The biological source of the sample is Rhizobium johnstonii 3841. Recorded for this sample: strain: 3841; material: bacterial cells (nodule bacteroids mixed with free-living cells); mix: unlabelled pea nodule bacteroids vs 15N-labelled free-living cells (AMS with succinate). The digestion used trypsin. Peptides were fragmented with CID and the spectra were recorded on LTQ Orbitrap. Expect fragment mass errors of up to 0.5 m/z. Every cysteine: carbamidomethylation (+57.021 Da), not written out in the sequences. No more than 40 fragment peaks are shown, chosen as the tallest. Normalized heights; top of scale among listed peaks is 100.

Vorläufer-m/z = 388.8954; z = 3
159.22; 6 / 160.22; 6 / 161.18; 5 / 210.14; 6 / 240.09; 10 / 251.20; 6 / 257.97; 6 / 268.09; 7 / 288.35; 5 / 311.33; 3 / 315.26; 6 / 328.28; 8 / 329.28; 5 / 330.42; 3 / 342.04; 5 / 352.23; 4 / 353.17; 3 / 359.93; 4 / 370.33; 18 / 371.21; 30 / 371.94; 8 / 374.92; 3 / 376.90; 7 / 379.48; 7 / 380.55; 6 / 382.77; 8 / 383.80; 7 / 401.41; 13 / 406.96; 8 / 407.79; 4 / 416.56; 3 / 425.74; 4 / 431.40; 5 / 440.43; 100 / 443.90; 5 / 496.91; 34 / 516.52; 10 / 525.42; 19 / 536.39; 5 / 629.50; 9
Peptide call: N[+0.9840]GLLHIDLLR
Probability: 98%
PTMs: deamidation on N1
Monoisotopic mass: 1163.6663 Da
Bonds covered: 7 of 9
Protein: Heat shock protein A (ibpA, Q1MBV5)
Protein's organism: Rhizobium johnstonii
Observed mass: 1163.664 Da
Residues whose order the peaks leave open: L4-H5, L9-R10
Fragment annotation: 288.35 [y_2], 315.26 [y_5++], 382.77 [b_7++], 401.41 [y_3], 440.43 [y_7++], 496.91 [y_8++], 516.52 [y_4], 525.42 [y_9++], 536.39 [b_5], 629.50 [y_5]